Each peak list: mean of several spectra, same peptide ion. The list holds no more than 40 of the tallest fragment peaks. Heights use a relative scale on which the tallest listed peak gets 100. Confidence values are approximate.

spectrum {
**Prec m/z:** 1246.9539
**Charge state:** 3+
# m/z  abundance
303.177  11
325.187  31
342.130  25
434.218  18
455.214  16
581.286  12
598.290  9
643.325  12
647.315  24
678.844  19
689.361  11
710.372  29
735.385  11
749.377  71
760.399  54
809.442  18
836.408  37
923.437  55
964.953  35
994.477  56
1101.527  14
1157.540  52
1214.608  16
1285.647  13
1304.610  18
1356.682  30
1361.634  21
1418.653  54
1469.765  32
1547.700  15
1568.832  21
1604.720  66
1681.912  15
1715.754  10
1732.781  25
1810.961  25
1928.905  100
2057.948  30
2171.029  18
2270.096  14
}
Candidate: IFKNDAAPEDIAAIVIEPVQGEGGFYASSPAFMQR
Posterior probability: 99%
Mods: none
Elemental formula: C169H256N42O52S
Bond coverage: 24 of 34
Protein: 4-aminobutyrate aminotransferase GabT (gabT, P22256)
Position in protein: 190-224
Organism: Escherichia coli
Assigned peaks: 1928.905: y18 | 749.377: y6 | 1604.720: y15 | 994.477: y9 | 923.437: y8 | 760.399: b7 | 1418.653: y13 | 1157.540: y10 | 836.408: y7 | 964.953: y18++ | 1469.765: b14 | 325.187: internal PVQ | 1356.682: b13 | 2057.948: y19 | 1810.961: b17 | 342.130: internal PED | 1732.781: y16 | 1568.832: b15 | 1361.634: y12 | 678.844: b13++ | 434.218: y3 | 1304.610: y11 | 2171.029: y20 | 1214.608: b11 | 455.214: internal PEDI | 1547.700: y14 | 1681.912: b16 | 1101.527: b10 | 2270.096: y21 | 1285.647: b12 | 581.286: y4 | 643.325: b12++ | 735.385: b14++ | 689.361: b6 | 303.177: y2 | 1715.754: y16-NH3

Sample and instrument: The sample was prepared from Escherichia coli. MS/MS fragmentation: HCD.